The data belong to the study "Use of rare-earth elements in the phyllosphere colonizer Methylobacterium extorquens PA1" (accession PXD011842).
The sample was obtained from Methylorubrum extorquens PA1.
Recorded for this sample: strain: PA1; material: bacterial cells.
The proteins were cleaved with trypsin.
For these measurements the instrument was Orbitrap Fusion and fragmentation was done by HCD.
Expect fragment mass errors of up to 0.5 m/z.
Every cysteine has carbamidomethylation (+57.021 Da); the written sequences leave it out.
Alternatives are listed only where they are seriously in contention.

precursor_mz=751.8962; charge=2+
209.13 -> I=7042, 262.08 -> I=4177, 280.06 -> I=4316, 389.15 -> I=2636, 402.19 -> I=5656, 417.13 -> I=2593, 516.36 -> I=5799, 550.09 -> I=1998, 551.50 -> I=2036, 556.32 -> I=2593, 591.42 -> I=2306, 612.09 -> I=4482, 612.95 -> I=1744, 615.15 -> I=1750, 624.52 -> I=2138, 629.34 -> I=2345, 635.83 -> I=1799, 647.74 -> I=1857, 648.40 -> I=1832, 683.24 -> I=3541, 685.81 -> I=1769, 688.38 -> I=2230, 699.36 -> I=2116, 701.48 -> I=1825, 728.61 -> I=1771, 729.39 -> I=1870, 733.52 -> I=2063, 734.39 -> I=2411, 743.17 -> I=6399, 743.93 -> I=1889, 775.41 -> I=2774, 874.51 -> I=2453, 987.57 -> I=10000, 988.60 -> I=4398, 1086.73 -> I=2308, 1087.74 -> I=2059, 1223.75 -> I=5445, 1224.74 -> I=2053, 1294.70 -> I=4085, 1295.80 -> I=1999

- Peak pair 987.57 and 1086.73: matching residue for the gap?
  A gap of 99.16 fits valine (V), residue mass 99.07.

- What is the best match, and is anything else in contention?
  HAAHVLVNSGDVGAR
Reliability: near certain, 99%

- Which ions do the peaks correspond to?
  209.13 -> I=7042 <b2>, 262.08 -> I=4177 <b3-H2O>, 280.06 -> I=4316 <b3>, 389.15 -> I=2636 <a4>, 402.19 -> I=5656 <y4>, 417.13 -> I=2593 <b4>, 516.36 -> I=5799 <b5>, 550.09 -> I=1998 <unassigned>, 551.50 -> I=2036 <b11²⁺>, 556.32 -> I=2593 <y6-H2O>, 591.42 -> I=2306 <unassigned>, 612.09 -> I=4482 <unassigned>, 612.95 -> I=1744 <unassigned>, 615.15 -> I=1750 <unassigned>, 624.52 -> I=2138 <unassigned>, 629.34 -> I=2345 <b6>, 635.83 -> I=1799 <unassigned>, 647.74 -> I=1857 <y13²⁺>, 648.40 -> I=1832 <unassigned>, 683.24 -> I=3541 <y14²⁺>, 685.81 -> I=1769 <unassigned>, 688.38 -> I=2230 <unassigned>, 699.36 -> I=2116 <unassigned>, 701.48 -> I=1825 <unassigned>, 728.61 -> I=1771 <b7>, 729.39 -> I=1870 <unassigned>, 733.52 -> I=2063 <unassigned>, 734.39 -> I=2411 <unassigned>, 743.17 -> I=6399 <parent-H2O²⁺>, 743.93 -> I=1889 <unassigned>, 775.41 -> I=2774 <y8>, 874.51 -> I=2453 <y9>, 987.57 -> I=10000 <y10>, 988.60 -> I=4398 <y10 13C>, 1086.73 -> I=2308 <y11>, 1087.74 -> I=2059 <unassigned>, 1223.75 -> I=5445 <y12>, 1224.74 -> I=2053 <y12 13C>, 1294.70 -> I=4085 <y13>, 1295.80 -> I=1999 <y13 13C>

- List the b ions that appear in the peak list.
  b2, b3, b4, b5, b6, b7 and b11.

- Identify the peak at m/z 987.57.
  m/z 987.57 is due to y10, that is, the last 10 residues (LVNSGDVGAR), charge 1+.

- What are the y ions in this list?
  y4, y8, y9, y10, y11, y12, y13 and y14.